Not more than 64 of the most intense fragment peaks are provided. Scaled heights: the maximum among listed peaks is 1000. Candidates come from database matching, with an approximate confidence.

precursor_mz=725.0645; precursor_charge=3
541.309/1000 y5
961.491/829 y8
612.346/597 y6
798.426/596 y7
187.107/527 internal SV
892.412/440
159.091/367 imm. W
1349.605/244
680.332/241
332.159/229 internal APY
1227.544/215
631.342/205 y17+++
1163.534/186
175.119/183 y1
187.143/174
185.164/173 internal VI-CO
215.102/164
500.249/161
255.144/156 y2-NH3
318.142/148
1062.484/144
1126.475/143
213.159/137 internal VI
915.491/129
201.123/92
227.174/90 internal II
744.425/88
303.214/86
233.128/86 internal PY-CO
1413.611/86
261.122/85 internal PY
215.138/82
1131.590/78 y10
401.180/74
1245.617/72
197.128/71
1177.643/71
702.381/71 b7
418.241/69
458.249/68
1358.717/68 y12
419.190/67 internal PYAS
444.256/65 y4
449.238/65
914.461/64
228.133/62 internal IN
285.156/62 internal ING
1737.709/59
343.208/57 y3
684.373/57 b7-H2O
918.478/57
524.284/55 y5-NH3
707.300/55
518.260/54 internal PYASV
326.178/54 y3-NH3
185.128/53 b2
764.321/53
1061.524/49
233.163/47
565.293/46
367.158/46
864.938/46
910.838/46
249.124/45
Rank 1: IAPYASVIINGIYWAPTAPR
Match confidence: secure, 99%
Not ruled out: -
Mods: none
Calculated monoisotopic mass: 2172.1732 Da
Precursor error: -0.7 ppm
Share of listed intensity explained: 61%
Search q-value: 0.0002
Protein match: AASS (MEDL_1587, A0A8S3PRE3)
Residues: 307-326
Protein's organism: Mytilus edulis
Precursor neutral mass: 2172.172 Da

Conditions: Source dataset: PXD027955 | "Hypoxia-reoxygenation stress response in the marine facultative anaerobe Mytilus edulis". The sample was obtained from Mytilus edulis. Conditions of this sample: material: digestive gland mitochondria; extract: phosphoprotein enrichment; treatment: hypoxia-reoxygenation (10 min anoxia, 15 min reoxygenation). Protease used: trypsin. MS instrument: Q Exactive.